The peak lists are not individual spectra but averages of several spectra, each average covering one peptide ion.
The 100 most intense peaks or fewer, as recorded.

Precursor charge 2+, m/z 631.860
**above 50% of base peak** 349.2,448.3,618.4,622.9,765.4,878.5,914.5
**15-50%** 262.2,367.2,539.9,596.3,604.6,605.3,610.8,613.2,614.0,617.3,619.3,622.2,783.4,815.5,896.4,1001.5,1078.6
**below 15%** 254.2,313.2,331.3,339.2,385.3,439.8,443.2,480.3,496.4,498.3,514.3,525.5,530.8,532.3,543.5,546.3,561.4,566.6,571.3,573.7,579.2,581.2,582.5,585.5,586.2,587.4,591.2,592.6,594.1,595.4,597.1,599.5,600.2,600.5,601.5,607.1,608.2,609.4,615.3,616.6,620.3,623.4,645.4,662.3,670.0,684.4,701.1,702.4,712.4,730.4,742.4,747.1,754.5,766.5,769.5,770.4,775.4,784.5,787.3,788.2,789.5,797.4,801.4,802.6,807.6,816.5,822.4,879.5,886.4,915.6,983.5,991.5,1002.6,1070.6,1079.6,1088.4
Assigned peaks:
262.2,y2
349.2,y3
448.3,y4
561.4,y5
618.4,y6
765.4,y7
878.5,y8
439.8,y8^2+
991.5,y9
1078.6,y10
539.9,y10^2+
385.3,b4
498.3,b5
645.4,b6
702.4,b7
815.5,b8
914.5,b9
1001.5,b10
254.2,b3-H2O
367.2,b4-H2O
480.3,b5-H2O
684.4,b7-H2O
797.4,b8-H2O
983.5,b10-H2O
1070.6,b11-H2O
622.9,parent-H2O^2+
619.3,y6 isotope
766.5,y7 isotope
816.5,b8 isotope
879.5,y8 isotope
915.6,b9 isotope
1002.6,b10 isotope
1079.6,y10 isotope
First choice: AISIIM(+15.99)GLVSSR 99%
Modifications: oxidation on M6; Formula: C54H99N15O17S; Calculated monoisotopic mass: 1261.7064 Da; Explained intensity: 58%; Taxon: Schizosaccharomyces pombe

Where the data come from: Taxonomy: Schizosaccharomyces pombe. Fragmentation used: CID. Low-resolution MS/MS; allow 0.5 m/z on fragment masses.